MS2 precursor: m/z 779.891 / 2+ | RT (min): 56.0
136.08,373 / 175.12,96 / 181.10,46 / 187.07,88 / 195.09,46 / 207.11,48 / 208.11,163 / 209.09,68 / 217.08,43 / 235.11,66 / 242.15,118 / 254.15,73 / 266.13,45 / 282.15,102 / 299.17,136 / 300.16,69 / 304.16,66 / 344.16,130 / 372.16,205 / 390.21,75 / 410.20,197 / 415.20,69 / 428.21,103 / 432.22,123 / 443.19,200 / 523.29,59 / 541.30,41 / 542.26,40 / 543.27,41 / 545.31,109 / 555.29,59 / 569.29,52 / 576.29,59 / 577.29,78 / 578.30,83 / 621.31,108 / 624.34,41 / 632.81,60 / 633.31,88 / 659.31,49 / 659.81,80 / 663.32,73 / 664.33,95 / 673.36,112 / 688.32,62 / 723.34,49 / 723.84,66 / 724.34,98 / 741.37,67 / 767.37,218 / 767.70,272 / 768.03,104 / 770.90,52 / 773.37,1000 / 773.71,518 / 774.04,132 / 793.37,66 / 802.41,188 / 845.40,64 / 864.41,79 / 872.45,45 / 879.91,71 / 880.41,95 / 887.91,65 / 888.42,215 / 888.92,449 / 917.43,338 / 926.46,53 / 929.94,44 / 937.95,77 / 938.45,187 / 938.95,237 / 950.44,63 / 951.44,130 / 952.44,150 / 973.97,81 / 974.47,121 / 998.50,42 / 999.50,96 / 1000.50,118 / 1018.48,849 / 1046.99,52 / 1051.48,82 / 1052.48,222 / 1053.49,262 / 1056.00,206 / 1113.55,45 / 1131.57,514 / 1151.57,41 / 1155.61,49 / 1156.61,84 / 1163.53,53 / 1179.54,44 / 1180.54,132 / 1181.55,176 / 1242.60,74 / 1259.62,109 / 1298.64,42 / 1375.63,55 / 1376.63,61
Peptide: EGLQLTDEQLQER
Reliability: 99%
Modifications: none | Formula: C64H107N19O26 | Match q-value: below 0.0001 | Neutral mass: 1557.767 Da
Labelled peaks:
- 175.12: y1
- 187.07: b2
- 282.15: b3-H2O
- 299.17: internal GLQ
- 300.16: b3
- 304.16: y2
- 410.20: b4-H2O
- 415.20: y3-NH3
- 428.21: b4
- 432.22: y3
- 523.29: b5-H2O
- 541.30: b5
- 545.31: y4
- 621.31: y10-H2O++
- 624.34: b6-H2O
- 673.36: y5
- 802.41: y6
- 917.43: y7
- 1018.48: y8
- 1113.55: y9-H2O
- 1131.57: y9
- 1242.60: y10-NH3
- 1259.62: y10

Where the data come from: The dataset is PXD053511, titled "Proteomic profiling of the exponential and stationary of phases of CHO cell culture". Sample source (organism): Cricetulus griseus. The sample: strain: CHO-K1GS (non-antibody producing); material: cell pellet; medium: CD FortiCHO with 4 mM L-glutamine; treatment: cycloheximide before harvest; dose: 100 µg/ml for 5 min; time: 96 h (exponential phase). Protein cleavage by trypsin. Setup: Orbitrap Eclipse, HCD.